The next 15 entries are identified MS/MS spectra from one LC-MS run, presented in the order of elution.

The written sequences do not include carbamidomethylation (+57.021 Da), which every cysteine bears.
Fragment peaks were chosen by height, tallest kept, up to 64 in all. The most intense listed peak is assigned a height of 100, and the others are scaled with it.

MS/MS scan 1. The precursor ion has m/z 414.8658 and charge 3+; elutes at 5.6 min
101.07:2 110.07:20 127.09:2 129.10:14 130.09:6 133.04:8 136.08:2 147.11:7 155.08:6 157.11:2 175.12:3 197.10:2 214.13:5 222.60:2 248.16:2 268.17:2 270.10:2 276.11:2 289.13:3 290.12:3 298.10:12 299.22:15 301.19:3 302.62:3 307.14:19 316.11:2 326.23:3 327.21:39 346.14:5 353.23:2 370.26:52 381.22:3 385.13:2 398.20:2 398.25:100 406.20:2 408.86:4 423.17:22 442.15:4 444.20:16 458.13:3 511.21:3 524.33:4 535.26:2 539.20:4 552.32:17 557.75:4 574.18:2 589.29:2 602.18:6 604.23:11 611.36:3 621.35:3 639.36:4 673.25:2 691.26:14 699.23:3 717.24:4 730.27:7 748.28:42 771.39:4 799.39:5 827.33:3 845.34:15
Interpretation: RGLAPGSCHCK (99%)
Calculated monoisotopic mass: 1241.5757 Da | Bonds covered: 9 of 10 | Observed mass: 1241.576 Da | Order taken from the database: R1-G2
Identified fragments: imm(H) 110.07, int. PG-CO 127.09, y1-H2O 129.10, y1-NH3 130.09, imm(C(cam)) 133.04, y1 147.11, int. PG 155.08, b2-NH3 197.10, b2 214.13, y3 2+ 222.60, b5 2+ 248.16, int. CH-CO 270.10, y2-H2O 289.13, y2-NH3 290.12, int. CH 298.10, a3 299.22, y4 2+ 302.62, y2 307.14, b3 327.21, y5 2+ 346.14, a4 370.26, b4-NH3 381.22, int. SCH 385.13, b4 398.25, precursor-H2O 3+ 408.86, y7 2+ 423.17, int. GSCH 442.15, y3 444.20, int. CHC 458.13, a6 524.33, int. PGSCH 539.20, b6 552.32, y4 604.23, a7 611.36, b7-H2O 621.35, b7 639.36, y5-H2O 673.25, y5 691.26, int. PGSCHC 699.23, y6-H2O 730.27, y6 748.28, a8 771.39, b8 799.39, y7-H2O 827.33, y7 845.34

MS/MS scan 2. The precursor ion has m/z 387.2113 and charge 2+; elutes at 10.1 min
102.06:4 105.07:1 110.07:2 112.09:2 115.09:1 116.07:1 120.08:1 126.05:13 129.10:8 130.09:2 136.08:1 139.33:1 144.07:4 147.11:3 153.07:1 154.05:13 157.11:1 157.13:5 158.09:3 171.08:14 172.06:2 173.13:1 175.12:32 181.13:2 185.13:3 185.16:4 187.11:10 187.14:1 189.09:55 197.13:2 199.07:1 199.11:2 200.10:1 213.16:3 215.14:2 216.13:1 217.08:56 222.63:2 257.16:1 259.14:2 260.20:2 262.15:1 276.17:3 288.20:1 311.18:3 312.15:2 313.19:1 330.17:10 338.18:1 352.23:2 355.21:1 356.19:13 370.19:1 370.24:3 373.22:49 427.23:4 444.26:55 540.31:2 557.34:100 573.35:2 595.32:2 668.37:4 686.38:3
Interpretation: SELAPTR (90%); SEIAPTR (10%)
I/L variants: identical fragment masses.
Calculated monoisotopic mass: 772.4079 Da | Bonds covered: 6 of 6 | Observed mass: 772.408 Da | Order taken from the database: none
Identified fragments for the first candidate: imm(E) 102.06, imm(R-NH3) 112.09, y1-H2O 157.11, int. LA-CO 157.13, y1-NH3 158.09, y1 175.12, int. LA 185.13, a2 189.09, b2-H2O 199.07, int. PT 199.11, b2 217.08, y4 2+ 222.63, y2-NH3 259.14, y2 276.17, b3-H2O 312.15, b3 330.17, y3-H2O 355.21, y3-NH3 356.19, y3 373.22, y4-NH3 427.23, y4 444.26, y5-NH3 540.31, y5 557.34, y6-H2O 668.37, y6 686.38

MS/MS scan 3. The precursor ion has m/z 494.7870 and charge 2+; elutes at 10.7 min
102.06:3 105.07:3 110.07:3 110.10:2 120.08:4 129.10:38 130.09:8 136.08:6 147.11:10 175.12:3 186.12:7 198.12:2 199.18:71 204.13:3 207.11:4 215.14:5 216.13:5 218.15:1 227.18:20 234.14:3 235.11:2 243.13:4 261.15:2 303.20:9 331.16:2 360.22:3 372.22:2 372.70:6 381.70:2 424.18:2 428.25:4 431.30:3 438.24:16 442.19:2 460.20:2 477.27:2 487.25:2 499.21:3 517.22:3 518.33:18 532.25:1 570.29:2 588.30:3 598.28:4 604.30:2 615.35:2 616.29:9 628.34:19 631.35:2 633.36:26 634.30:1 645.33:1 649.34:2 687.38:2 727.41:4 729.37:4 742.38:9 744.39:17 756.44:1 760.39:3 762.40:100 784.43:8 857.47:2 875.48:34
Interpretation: LLEDSKGVK (98%)
Calculated monoisotopic mass: 987.5601 Da | Bonds covered: 7 of 8 | Observed mass: 987.559 Da | Order taken from the database: G7-V8
Identified fragments: imm(E) 102.06, y1-H2O 129.10, y1-NH3 130.09, y1 147.11, int. KG 186.12, int. SK-H2O 198.12, a2 199.18, int. LE-CO 215.14, int. SK 216.13, b2 227.18, int. LE 243.13, y3 303.20, int. SKGV 372.22, y7-H2O 2+ 372.70, y7 2+ 381.70, y4 431.30, y8 2+ 438.24, y5 518.33, y6-H2O 615.35, y6 633.36, y7-H2O 744.39, y7 762.40, y8-H2O 857.47, y8 875.48
Probable second peptide in the scan: AATSEGVQVK/2 at m/z 495.27, with b4 331.16, b5 460.20, b6 517.22, b7 616.29

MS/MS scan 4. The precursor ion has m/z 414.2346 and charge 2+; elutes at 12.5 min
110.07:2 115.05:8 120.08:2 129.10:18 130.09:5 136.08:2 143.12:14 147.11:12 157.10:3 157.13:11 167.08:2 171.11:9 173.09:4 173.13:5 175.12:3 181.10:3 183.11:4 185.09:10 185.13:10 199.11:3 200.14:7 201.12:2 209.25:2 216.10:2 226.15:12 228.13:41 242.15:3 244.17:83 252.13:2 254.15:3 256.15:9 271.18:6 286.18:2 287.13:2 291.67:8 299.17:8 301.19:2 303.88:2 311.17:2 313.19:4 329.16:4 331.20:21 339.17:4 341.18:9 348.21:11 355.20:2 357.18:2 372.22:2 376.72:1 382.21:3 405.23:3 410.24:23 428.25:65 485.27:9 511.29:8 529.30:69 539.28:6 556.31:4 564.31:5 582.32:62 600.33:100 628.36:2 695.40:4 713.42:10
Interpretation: GGLATPSPK (99%)
Calculated monoisotopic mass: 826.4549 Da | Bonds covered: 7 of 8 | Observed mass: 826.455 Da | Order taken from the database: none
Identified fragments: b2 115.05, y1-H2O 129.10, y1-NH3 130.09, int. GL-CO 143.12, y1 147.11, int. PS-CO 157.10, int. LA-CO 157.13, int. PS-H2O 167.08, int. GL 171.11, int. AT 173.09, int. TP-H2O 181.10, int. PS 185.09, int. LA 185.13, int. TP 199.11, a3 200.14, y2-H2O 226.15, b3 228.13, int. GLA 242.15, y2 244.17, y5-H2O 2+ 256.15, a4 271.18, int. LAT 286.18, y6-H2O 2+ 291.67, b4 299.17, y3-H2O 313.19, y3 331.20, y7-H2O 2+ 348.21, int. ATPS 357.18, y8-H2O 2+ 376.72, b5-H2O 382.21, precursor-H2O 2+ 405.23, y4-H2O 410.24, y4 428.25, y5-H2O 511.29, y5 529.30, y6-H2O 582.32, y6 600.33, y7-H2O 695.40, y7 713.42

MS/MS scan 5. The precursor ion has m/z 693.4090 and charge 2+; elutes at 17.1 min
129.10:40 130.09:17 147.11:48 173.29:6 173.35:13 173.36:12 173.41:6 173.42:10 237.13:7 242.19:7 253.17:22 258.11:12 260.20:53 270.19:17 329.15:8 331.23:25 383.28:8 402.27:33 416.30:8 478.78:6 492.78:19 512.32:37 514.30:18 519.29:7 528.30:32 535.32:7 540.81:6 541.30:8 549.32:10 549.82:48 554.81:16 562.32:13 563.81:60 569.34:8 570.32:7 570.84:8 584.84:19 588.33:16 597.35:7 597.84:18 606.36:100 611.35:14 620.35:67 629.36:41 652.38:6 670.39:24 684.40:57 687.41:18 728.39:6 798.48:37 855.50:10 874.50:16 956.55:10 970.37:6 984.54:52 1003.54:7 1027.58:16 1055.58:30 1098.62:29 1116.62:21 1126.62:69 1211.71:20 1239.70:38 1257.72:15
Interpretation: IRIEGTKGEAALK (99%)
Calculated monoisotopic mass: 1384.8038 Da | Bonds covered: 11 of 12 | Observed mass: 1384.803 Da | Order taken from the database: I1-R2
Identified fragments: y1-H2O 129.10, y1-NH3 130.09, y1 147.11, y2-H2O 242.19, b2-NH3 253.17, int. GEA 258.11, y2 260.20, b2 270.19, int. GEAA 329.15, y3 331.23, b3 383.28, y4 402.27, b9 2+ 492.78, b4 512.32, b10-H2O 2+ 519.29, b10 2+ 528.30, y11-H2O 2+ 549.82, b11-H2O 2+ 554.81, b11 2+ 563.81, b5 569.34, y6-H2O 570.32, y6 588.33, b12-H2O 2+ 611.35, b12 2+ 620.35, b6-H2O 652.38, b6 670.39, precursor-H2O 2+ 684.40, b7 798.48, b8 855.50, y9 874.50, a9 956.55, b9 984.54, y10 1003.54, a10 1027.58, b10 1055.58, y11-H2O 1098.62, y11 1116.62, b11 1126.62, a12 1211.71, b12 1239.70

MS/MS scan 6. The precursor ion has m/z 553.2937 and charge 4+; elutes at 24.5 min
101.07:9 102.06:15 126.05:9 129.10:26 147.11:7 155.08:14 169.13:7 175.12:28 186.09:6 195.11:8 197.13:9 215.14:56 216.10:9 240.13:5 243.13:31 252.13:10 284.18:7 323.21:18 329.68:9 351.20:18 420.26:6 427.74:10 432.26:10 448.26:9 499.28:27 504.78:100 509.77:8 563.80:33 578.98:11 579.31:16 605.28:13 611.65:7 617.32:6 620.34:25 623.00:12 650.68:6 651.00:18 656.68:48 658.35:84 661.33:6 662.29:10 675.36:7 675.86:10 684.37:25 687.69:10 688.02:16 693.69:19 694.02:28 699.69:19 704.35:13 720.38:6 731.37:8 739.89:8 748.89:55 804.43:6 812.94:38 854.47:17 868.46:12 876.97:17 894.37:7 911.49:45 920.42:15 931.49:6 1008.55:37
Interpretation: LETNQKEQIESLTEVHRR (99%)
Calculated monoisotopic mass: 2209.1451 Da | Bonds covered: 12 of 17 | Observed mass: 2209.146 Da | Order taken from the database: S11-E14, V15-R17
Identified fragments: imm(Q) 101.07, imm(E) 102.06, y1 175.12, a2 215.14, b2 243.13, y4 2+ 284.18, y8 2+ 499.28, y9 2+ 563.80, y10 2+ 620.34, y15 3+ 623.00, y16 3+ 656.68, y11-H2O 2+ 675.36, y11-NH3 2+ 675.86, y11 2+ 684.37, y17 3+ 699.69, y12-H2O 2+ 739.89, y12 2+ 748.89, y13-NH3 2+ 804.43, y13 2+ 812.94, y14-NH3 2+ 868.46, y14 2+ 876.97

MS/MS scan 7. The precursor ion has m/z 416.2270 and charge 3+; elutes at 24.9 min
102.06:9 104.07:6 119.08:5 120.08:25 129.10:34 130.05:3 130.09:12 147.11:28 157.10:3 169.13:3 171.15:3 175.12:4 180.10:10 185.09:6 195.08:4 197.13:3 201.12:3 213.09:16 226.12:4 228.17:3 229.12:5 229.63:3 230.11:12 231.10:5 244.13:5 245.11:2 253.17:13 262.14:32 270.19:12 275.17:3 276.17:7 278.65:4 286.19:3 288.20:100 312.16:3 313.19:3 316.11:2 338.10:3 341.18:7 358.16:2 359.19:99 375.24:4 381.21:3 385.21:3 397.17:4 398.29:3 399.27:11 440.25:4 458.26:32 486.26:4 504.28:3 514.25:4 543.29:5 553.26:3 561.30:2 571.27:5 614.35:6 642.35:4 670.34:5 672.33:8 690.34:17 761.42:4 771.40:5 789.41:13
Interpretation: FKVEEGVVPDK (99%)
Calculated monoisotopic mass: 1245.6605 Da | Bonds covered: 9 of 10 | Observed mass: 1245.659 Da | Order taken from the database: F1-K2
Identified fragments: imm(E) 102.06, imm(F) 120.08, y1-H2O 129.10, y1-NH3 130.09, y1 147.11, int. GV 157.10, int. VP-CO 169.13, y3 2+ 180.10, int. PD-CO 185.09, int. VP 197.13, int. VE-CO 201.12, int. PD 213.09, int. KV 228.17, int. VE 229.12, y4 2+ 229.63, y2-H2O 244.13, y2-NH3 245.11, y2 262.14, b2 276.17, int. VPD 312.16, int. EEG 316.11, y3-H2O 341.18, int. VEE 358.16, y3 359.19, b3 375.24, int. EGVV 385.21, y4-H2O 440.25, y4 458.26, y9 2+ 486.26, b4 504.28, y6 614.35, b6-H2O 672.33, b6 690.34, a7 761.42, b7-H2O 771.40, b7 789.41

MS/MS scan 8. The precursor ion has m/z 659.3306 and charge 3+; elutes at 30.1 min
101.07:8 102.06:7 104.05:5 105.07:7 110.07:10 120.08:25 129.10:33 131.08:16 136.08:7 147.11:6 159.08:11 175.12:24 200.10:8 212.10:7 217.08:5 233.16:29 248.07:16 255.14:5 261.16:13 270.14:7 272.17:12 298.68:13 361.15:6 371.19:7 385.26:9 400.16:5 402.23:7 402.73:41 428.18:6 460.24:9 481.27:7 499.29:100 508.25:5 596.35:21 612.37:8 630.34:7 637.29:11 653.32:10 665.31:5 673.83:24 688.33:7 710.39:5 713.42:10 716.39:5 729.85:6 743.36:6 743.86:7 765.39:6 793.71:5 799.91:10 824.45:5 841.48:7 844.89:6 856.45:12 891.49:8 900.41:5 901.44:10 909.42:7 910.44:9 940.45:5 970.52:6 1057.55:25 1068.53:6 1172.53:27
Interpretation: SCILRPGGSEDASAMLRR (90%)
Calculated monoisotopic mass: 1974.9728 Da | Bonds covered: 6 of 17 | Observed mass: 1974.970 Da | Order taken from the database: S1-C2, L4-R5, P6-E10, A12-R17
Identified fragments: imm(E) 102.06, imm(M) 104.05, y1 175.12, int. PGG 212.10, b2 248.07, b3 361.15, y7 2+ 402.73, int. PGGSE 428.18, y8 2+ 460.24, b5 630.34, precursor-H2O 3+ 653.32, y13-NH3 2+ 665.31, y13 2+ 673.83, y6-NH3 716.39, y14-NH3 2+ 743.36, y14-NH3 2+ isotope 743.86, y15-NH3 2+ 799.91, y16-NH3 2+ 856.45, b17 2+ 901.44, b11 1172.53

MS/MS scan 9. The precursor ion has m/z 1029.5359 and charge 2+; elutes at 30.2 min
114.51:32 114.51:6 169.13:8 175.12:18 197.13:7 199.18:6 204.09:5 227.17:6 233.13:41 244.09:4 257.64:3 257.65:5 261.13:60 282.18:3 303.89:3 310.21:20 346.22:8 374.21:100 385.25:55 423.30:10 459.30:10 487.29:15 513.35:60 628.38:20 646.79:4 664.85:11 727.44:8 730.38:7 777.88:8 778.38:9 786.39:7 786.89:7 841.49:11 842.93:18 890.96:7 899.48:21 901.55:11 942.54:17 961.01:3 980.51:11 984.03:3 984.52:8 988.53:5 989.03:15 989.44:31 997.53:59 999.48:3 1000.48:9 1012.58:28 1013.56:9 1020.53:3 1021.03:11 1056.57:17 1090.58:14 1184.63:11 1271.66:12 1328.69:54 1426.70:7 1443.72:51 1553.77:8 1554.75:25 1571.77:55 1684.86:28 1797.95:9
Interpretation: M[Oxidation]ILIQDGSQNTNVDKPLR (99%)
Calculated monoisotopic mass: 2057.0575 Da | Bonds covered: 15 of 17 | Observed mass: 2057.057 Da | Order taken from the database: M1-I2, P16-L17
Identified fragments: y1 175.12, b2-CH4SO 197.13, int. IL-CO 199.18, int. IL 227.17, a2 233.13, int. QD 244.09, b2 261.13, b3-CH4SO 310.21, a3 346.22, b3 374.21, y3 385.25, b4-CH4SO 423.30, a4 459.30, b4 487.29, y4 513.35, y5 628.38, y12 2+ 664.85, y6 727.44, b6 730.38, y14-NH3 2+ 777.88, y14-NH3 2+ isotope 778.38, y14 2+ 786.39, y14 2+ isotope 786.89, y7 841.49, y15 2+ 842.93, y16-NH3 2+ 890.96, y16 2+ 899.48, y8 942.54, precursor-CH4SO 2+ 997.53, precursor-H2O 2+ 1020.53, precursor-NH3 2+ 1021.03, y9 1056.57, y10 1184.63, y11 1271.66, y12 1328.69, y13-NH3 1426.70, y13 1443.72, y14-H2O 1553.77, y14-NH3 1554.75, y14 1571.77, y15 1684.86, y16 1797.95

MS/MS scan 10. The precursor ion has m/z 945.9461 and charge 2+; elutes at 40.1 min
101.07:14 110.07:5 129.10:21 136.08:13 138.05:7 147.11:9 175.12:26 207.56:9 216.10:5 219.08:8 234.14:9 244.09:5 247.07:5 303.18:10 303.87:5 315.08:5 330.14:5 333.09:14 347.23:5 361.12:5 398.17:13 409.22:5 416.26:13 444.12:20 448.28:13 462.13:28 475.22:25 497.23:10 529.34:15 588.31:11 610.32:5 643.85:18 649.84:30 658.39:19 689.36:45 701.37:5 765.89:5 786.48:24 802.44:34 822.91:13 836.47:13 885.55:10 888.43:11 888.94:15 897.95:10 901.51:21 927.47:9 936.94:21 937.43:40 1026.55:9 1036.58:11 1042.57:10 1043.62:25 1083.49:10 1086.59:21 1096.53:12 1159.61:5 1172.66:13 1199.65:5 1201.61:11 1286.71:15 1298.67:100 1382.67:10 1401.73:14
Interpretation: DMNEDNEGTVKELLQR (99%)
Calculated monoisotopic mass: 1889.8789 Da | Bonds covered: 14 of 15 | Observed mass: 1889.878 Da | Order taken from the database: G8-T9
Identified fragments: imm(Q) 101.07, y1 175.12, a2 219.08, b2 247.07, y2 303.18, b3 361.12, y3 416.26, y4 529.34, y11 2+ 643.85, y5 658.39, y12 2+ 701.37, y13 2+ 765.89, y6 786.48, y14 2+ 822.91, y7 885.55, y15 2+ 888.43, y15 2+ isotope 888.94, precursor-H2O 2+ 936.94, precursor-NH3 2+ 937.43, y9 1043.62, y10 1172.66, y11 1286.71, y12 1401.73

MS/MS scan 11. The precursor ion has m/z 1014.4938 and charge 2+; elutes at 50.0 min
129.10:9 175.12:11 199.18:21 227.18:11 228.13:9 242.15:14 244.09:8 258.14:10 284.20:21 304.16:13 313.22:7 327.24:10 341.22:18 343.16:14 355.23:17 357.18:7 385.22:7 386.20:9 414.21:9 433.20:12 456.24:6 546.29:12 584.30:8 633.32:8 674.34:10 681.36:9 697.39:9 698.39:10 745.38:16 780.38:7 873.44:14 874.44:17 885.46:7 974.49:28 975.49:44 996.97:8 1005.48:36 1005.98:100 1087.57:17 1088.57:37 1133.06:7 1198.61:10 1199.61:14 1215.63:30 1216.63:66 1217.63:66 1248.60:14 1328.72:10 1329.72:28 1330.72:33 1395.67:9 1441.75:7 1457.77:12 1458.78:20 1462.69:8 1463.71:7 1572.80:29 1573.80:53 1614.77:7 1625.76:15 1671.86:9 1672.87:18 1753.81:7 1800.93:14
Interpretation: QREPGLGFSFEFTEQQK (90%)
Calculated monoisotopic mass: 2026.9749 Da | Bonds covered: 7 of 16 | Observed mass: 2026.973 Da | Order taken from the database: Q1-E3, P4-L6, G7-F8, S9-E11, T13-E14, Q16-K17
Identified fragments: y1-H2O 129.10, int. GLG 228.13, y2-NH3 258.14, y3-H2O 385.22, y3-NH3 386.20, b3 414.21, y5 633.32, b6 681.36, y6 780.38, b8 885.46, precursor-H2O 2+ 1005.48, precursor-NH3 2+ 1005.98, b11 1248.60, b12 1395.67, y14 1614.77, b14 1625.76, b15 1753.81
Probable second peptide in the scan: IIGAVDQIQLTQAQLEER/2 at m/z 1013.05, with y1 175.12, b2 227.18, b3 284.20, y2 304.16, b4 355.23, y3 433.20, y4 546.29, y5 674.34, b7 697.39, y6 745.38, y7 873.44, y8 974.49, y9 1087.57, y10 1215.63, y11 1328.72

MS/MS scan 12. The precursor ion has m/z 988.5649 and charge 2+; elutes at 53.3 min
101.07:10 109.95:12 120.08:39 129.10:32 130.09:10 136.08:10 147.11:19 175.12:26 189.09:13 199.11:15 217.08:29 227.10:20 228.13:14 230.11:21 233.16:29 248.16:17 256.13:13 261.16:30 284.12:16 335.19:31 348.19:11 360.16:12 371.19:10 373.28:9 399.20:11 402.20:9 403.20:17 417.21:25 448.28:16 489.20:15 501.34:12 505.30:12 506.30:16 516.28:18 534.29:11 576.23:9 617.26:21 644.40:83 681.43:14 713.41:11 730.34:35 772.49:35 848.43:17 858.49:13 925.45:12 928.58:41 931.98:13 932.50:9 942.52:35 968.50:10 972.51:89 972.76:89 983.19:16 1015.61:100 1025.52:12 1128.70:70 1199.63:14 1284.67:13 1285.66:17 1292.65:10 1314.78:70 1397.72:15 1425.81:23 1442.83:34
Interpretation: IFSSVQWLSGVKPVLSTK (99%)
Calculated monoisotopic mass: 1975.1142 Da | Bonds covered: 13 of 17 | Observed mass: 1975.115 Da | Order taken from the database: I1-F2, S4-V5, G10-V11, P13-V14
Identified fragments: imm(Q) 101.07, imm(F) 120.08, y1-H2O 129.10, y1-NH3 130.09, y1 147.11, int. ST 189.09, int. VQ 228.13, a2 233.16, y2 248.16, b2 261.16, y3 335.19, b3 348.19, int. SSVQ 402.20, b4-H2O 417.21, y4 448.28, a5 506.30, b5-H2O 516.28, b5 534.29, y6 644.40, y13-NH3 2+ 713.41, y7 772.49, b7 848.43, y16 2+ 858.49, y9 928.58, y10 1015.61, y11 1128.70, y12 1314.78, y13-NH3 1425.81, y13 1442.83

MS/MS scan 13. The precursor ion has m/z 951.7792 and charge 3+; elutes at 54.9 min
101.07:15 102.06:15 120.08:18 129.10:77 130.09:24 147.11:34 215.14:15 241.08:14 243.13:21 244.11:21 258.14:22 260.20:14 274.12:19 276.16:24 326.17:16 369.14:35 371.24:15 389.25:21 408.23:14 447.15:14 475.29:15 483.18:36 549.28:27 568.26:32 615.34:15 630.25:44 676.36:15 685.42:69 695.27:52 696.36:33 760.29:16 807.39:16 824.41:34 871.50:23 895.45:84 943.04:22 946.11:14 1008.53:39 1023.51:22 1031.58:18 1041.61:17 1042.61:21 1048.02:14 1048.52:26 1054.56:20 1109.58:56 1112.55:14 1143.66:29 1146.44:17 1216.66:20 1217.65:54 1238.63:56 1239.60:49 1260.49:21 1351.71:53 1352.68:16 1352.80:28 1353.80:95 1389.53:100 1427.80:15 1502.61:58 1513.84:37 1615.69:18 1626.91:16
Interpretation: [Gln->pyro-Glu]-QEQNFESHYNEILETLAQKYEEK (99%)
Calculated monoisotopic mass: 2852.3141 Da | Bonds covered: 18 of 22 | Observed mass: 2852.316 Da | Order taken from the database: Q1-E2, S7-Y9, Y20-E21
Identified fragments: imm(Q) 101.07, imm(E) 102.06, imm(F) 120.08, y1-H2O 129.10, y1-NH3 130.09, y1 147.11, int. TL 215.14, b2 241.08, int. EI 243.13, y2-H2O 258.14, y2 276.16, b3 369.14, b4 483.18, y4 568.26, b5 630.25, y11 2+ 676.36, b11 2+ 695.27, y5 696.36, y6-NH3 807.39, y6 824.41, y7 895.45, precursor-NH3 3+ 946.11, y8 1008.53, y17 2+ 1048.02, y17 2+ isotope 1048.52, y9 1109.58, y18 2+ 1112.55, b9 1146.44, y10 1238.63, b10 1260.49, y11 1351.71, b11 1389.53, b12 1502.61, b13 1615.69
Probable second peptide in the scan: KFICPLTGLWPINTLK/2 at m/z 951.04, with y2 260.20, b3 389.25, y4 475.29, b4 549.28, y6 685.42, y7 871.50, y9 1041.61, y12 1352.80

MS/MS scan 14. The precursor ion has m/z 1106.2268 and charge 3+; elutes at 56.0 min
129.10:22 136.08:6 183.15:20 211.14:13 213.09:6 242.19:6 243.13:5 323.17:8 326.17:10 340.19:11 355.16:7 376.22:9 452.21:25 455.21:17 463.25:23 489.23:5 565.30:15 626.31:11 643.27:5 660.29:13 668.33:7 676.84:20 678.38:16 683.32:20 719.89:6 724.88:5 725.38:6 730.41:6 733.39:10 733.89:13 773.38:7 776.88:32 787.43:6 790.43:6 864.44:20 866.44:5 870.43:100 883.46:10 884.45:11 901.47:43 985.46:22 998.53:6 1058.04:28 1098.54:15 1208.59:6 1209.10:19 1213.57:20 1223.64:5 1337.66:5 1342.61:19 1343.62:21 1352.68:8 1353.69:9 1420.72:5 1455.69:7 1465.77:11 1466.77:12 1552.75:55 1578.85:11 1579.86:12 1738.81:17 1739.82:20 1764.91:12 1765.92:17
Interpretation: KLPDLYGNPPQELIGEPLEDLDPFYSTQK (99%)
Calculated monoisotopic mass: 3315.6551 Da | Bonds covered: 20 of 28 | Observed mass: 3315.659 Da | Order taken from the database: K1-L2, P3-Y6, P10-Q11, G15-E16, T27-K29
Identified fragments: y1-H2O 129.10, imm(Y) 136.08, int. LP-CO 183.15, int. LP 211.14, int. PD 213.09, b2 242.19, int. EL 243.13, int. PPQ 323.17, int. LPD 326.17, int. EPL 340.19, int. PQE 355.16, y3 376.22, int. PPQE 452.21, int. PLED 455.21, y4 463.25, int. PDLY 489.23, int. PPQEL 565.30, y5 626.31, int. PDLYGN 660.29, b12-NH3 2+ 668.33, b12 2+ 676.84, int. PPQELI 678.38, int. PLEDLD 683.32, b13-NH3 2+ 724.88, b13-NH3 2+ isotope 725.38, b6 730.41, b13 2+ 733.39, b13 2+ isotope 733.89, y6 773.38, y13 2+ 776.88, b7 787.43, y7 870.43, b8-H2O 883.46, b8-NH3 884.45, b8 901.47, y8 985.46, b9 998.53, y9 1098.54, y21 2+ 1208.59, y10 1213.57, b11 1223.64, b24-NH3 2+ 1337.66, y11 1342.61, y11 isotope 1343.62, b12 1352.68, b12 isotope 1353.69, y12 1455.69, b13 1465.77, b13 isotope 1466.77, y13 1552.75, b14 1578.85, b14 isotope 1579.86, y15 1738.81, y15 isotope 1739.82, b16 1764.91, b16 isotope 1765.92

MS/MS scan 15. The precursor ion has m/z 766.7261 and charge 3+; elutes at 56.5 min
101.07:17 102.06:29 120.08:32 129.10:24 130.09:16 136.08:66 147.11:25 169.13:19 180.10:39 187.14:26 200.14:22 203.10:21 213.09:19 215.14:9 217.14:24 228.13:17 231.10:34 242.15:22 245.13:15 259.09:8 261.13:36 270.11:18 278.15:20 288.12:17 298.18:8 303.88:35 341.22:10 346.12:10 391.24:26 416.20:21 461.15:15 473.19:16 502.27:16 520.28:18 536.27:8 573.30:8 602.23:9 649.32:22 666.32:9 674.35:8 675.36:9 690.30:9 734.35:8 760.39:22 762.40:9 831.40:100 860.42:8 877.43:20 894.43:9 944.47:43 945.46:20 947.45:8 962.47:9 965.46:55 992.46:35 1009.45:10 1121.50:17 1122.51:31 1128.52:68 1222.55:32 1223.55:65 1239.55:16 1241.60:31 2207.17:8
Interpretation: EHLIDELDYILLPTEGWNK (90%)
Calculated monoisotopic mass: 2297.1580 Da | Bonds covered: 6 of 18 | Observed mass: 2297.156 Da | Order taken from the database: E1-D8, T14-N18
Identified fragments: a1 102.06, y1-H2O 129.10, y1-NH3 130.09, imm(Y) 136.08, y1 147.11, int. TEG-H2O 270.11, int. TEG 288.12, y7 2+ 416.20, int. DELD 473.19, y9-H2O 2+ 520.28, y6 734.35, y7 831.40, b8-H2O 947.45, b8 965.46, b9 1128.52, b10 1241.60

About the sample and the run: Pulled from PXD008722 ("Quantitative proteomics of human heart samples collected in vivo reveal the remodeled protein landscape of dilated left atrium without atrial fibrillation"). The sample was taken from Homo sapiens. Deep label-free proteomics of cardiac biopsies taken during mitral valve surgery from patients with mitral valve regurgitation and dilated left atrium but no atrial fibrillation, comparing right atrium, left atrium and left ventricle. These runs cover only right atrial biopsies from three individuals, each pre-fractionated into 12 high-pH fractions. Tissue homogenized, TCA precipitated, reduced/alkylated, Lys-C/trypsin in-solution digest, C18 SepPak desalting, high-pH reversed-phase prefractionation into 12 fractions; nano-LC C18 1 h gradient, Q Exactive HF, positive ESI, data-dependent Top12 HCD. Conditions of this sample: material: right atrium biopsy; clinical group: mitral valve regurgitation; fraction: 8. Enzyme: trypsin. Note that fragmentation was by HCD.